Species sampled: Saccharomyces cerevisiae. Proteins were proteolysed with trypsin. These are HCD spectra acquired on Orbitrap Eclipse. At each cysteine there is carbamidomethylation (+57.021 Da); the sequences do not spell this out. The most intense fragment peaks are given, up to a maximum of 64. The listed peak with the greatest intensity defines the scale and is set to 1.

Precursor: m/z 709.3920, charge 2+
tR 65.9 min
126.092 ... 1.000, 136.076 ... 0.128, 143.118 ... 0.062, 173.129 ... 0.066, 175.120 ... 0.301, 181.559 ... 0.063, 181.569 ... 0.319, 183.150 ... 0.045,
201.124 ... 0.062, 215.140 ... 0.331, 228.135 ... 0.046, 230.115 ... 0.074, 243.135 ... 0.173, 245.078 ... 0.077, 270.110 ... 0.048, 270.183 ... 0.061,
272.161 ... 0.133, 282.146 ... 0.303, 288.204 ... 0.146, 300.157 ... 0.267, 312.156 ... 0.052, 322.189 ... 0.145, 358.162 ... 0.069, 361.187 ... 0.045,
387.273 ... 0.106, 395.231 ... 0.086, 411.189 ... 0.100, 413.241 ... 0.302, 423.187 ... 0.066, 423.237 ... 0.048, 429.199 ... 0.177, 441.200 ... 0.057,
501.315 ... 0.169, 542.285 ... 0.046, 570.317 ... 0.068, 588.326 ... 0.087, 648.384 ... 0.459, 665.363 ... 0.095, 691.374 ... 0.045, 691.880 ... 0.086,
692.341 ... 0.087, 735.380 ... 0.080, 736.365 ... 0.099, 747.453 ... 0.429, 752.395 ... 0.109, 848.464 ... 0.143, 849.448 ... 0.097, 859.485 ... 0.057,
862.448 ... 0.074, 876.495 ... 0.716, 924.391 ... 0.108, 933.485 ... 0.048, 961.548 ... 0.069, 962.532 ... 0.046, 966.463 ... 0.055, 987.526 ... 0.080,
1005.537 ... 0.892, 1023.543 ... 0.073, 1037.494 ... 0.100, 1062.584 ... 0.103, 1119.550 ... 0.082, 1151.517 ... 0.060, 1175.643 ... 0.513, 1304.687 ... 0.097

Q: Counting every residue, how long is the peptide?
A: 11 amino acid residues.

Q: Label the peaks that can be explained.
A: 126.092 is immonium K(ac)-NH3, 1005.537 is y(8), 876.495 is y(7), 1175.643 is y(9), 648.384 is y(5), 747.453 is y(6), 215.140 is a(2), 282.146 is internal EK(ac)-H2O, 413.241 is b(3), 175.120 is y(1), 300.157 is internal EK(ac), 429.199 is internal EK(ac)E, 243.135 is b(2), 501.315 is y(4), 288.204 is y(2), 272.161 is internal EK(ac)-CO, 387.273 is y(3), 411.189 is internal EK(ac)E-H2O, 1304.687 is y(10), 588.326 is y(9)++, 395.231 is b(3)-H2O, 987.526 is y(8)-H2O, 358.162 is internal EEV, 143.118 is immonium K(ac), 542.285 is b(4), 361.187 is internal VFN

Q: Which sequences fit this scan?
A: IEK(ac)EEVFNVIR, probability 99%